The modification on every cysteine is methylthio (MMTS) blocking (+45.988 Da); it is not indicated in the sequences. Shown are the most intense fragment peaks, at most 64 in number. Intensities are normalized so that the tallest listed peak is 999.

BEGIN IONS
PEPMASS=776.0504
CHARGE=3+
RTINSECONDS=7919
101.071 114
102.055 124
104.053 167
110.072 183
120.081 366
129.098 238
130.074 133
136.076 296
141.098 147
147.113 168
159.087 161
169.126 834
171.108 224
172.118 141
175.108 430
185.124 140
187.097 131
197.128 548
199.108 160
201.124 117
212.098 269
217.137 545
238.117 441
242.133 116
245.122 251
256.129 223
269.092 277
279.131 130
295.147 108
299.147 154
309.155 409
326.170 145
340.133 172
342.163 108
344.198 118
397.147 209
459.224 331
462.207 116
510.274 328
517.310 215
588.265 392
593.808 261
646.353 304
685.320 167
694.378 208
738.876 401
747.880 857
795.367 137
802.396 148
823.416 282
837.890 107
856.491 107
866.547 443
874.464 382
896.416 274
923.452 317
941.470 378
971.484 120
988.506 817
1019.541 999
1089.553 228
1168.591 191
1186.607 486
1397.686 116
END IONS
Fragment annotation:
517.310  y4
646.353  y5 +E
874.464  y7 +VE
988.506  y8 +N
1089.553  y9 +T
1186.607  y10 +P
593.808  y10++
747.880  y13++ +PPN
971.484  y8-NH3
1168.591  y10-H2O
738.876  y13-H2O++
217.137  a2
309.155  internal-PPN
344.198  internal-PVF
459.224  internal-PVFD
588.265  internal-PVFDE
685.320  internal-PVFDEP
101.071  immonium Q
102.055  immonium E
104.053  immonium M
120.081  immonium F
Top hit: MLPVFDEPPNPTNVEETLQR
Probability correct: 90%
Molecular formula: C102H160N26O34S; Error: -0.7 ppm; Bonds covered: 7 of 19; Precursor neutral mass: 2325.129 Da; Order not fixed by the main ion series: M1-E7, P8-N10, V14-E15, T17-R20

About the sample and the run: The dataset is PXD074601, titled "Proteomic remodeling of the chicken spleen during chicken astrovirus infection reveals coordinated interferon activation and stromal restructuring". Source species: Gallus gallus. Proteins were digested with trypsin. The experiment used Q Exactive as its mass spectrometer.